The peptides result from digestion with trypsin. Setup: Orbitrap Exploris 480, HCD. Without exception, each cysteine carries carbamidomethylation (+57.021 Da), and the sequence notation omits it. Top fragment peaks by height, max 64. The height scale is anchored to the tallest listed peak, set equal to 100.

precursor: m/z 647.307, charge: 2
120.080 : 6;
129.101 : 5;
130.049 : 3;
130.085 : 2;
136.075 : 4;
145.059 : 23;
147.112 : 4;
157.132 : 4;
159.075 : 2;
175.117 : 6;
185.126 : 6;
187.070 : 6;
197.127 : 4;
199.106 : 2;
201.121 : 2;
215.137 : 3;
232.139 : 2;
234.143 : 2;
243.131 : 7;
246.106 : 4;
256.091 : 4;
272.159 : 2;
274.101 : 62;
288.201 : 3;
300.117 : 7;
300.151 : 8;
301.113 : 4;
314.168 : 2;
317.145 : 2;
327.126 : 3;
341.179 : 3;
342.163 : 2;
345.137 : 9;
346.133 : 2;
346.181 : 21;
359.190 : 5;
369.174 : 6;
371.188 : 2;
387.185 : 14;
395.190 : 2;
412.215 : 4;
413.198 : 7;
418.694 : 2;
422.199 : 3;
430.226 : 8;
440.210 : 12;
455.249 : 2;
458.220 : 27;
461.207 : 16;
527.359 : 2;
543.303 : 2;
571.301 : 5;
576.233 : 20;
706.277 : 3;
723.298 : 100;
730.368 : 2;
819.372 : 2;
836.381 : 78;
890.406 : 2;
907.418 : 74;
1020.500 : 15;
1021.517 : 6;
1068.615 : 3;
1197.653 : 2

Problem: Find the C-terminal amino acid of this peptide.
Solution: Arginine (R).

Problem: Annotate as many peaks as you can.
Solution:
  175.117 y1
  232.139 y2
  346.181 y3
  461.207 y4
  576.233 y5
  723.298 y6
  836.381 y7
  418.694 y7++
  907.418 y8
  1020.500 y9
  145.059 b2
  274.101 b3
  387.185 b4
  458.220 b5
  571.301 b6
  706.277 y6-NH3
  256.091 b3-H2O
  369.174 b4-H2O
  440.210 b5-H2O
  246.106 a3
  359.190 a4
  430.226 a5
  157.132 int(LA-CO)
  159.075 int(GE-CO)
  185.126 int(LA)
  187.070 int(GE)
  215.137 int(EL-CO)
  243.131 int(EL)
  300.151 int(GEL)
  314.168 int(ELA)
  371.188 int(GELA)
  120.080 F immonium

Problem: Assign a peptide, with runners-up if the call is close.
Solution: SGELAIFDDNGR
Conf.: firm, 99%

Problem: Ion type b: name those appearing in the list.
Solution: b2, b3, b4, b5 and b6.

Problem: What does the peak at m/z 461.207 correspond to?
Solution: m/z 461.207 corresponds to y4, i.e. the last 4 residues (DNGR), charge 1+.